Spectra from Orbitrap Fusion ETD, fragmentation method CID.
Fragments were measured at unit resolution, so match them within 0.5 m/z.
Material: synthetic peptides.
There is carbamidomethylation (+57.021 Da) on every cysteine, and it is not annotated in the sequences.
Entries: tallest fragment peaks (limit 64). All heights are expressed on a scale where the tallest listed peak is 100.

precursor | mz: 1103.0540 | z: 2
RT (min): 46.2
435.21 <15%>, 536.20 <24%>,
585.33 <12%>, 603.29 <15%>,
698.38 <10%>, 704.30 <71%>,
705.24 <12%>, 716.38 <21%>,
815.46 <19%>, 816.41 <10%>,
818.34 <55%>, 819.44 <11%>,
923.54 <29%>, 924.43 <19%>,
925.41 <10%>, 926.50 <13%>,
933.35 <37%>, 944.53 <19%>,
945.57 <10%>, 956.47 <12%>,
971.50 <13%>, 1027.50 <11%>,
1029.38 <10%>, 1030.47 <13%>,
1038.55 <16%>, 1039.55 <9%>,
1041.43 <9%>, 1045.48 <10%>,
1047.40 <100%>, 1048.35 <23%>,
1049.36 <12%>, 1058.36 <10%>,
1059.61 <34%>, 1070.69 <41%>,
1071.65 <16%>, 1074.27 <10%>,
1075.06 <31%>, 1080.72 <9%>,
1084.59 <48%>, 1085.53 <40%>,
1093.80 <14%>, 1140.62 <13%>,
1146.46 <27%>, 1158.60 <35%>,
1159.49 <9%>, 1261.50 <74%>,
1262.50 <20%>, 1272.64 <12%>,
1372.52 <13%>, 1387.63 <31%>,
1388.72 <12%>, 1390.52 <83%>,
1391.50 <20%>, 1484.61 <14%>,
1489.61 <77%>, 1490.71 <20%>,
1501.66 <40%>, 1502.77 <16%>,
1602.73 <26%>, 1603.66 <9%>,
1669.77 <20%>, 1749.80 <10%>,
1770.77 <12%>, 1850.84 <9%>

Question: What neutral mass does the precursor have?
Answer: 2204.093 Da, from (m/z − 1.00728) × 2.

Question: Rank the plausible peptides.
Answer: IQITFIVEDVNDNPATCQK - probable

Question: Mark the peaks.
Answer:
- y3, 435.21
- y4, 536.20
- b5-H2O, 585.33
- b5, 603.29
- b6-H2O, 698.38
- y6, 704.30
- y6 iso1, 705.24
- b6, 716.38
- b7, 815.46
- b7 iso1, 816.41
- y7, 818.34
- y7 iso1, 819.44
- b8-H2O, 926.50
- y8, 933.35
- b8, 944.53
- b8 iso1, 945.57
- y9-H2O, 1029.38
- b9-H2O, 1041.43
- y9, 1047.40
- y9 iso1, 1048.35
- b9, 1059.61
- precursor-H2O²⁺, 1093.80
- b10-H2O, 1140.62
- y10, 1146.46
- b10, 1158.60
- b10 iso1, 1159.49
- y11, 1261.50
- y11 iso1, 1262.50
- b11, 1272.64
- y12-H2O, 1372.52
- b12, 1387.63
- b12 iso1, 1388.72
- y12, 1390.52
- y12 iso1, 1391.50
- b13-NH3, 1484.61
- y13, 1489.61
- y13 iso1, 1490.71
- b13, 1501.66
- b13 iso1, 1502.77
- y14, 1602.73
- y14 iso1, 1603.66
- b15, 1669.77
- y15, 1749.80
- b16, 1770.77
- y16, 1850.84

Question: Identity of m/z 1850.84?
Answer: m/z 1850.84 corresponds to y16, i.e. the last 16 residues (TFIVEDVNDNPATCQK), charge 1+.

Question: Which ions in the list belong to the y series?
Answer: y3, y4, y6, y7, y8, y9, y10, y11, y12, y13, y14, y15 and y16.

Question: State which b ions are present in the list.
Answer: b5, b6, b7, b8, b9, b10, b11, b12, b13, b15 and b16.

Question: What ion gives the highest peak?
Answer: The ion observed at m/z 1047.40 is y9. It represents the last 9 residues (NDNPATCQK), charge 1+.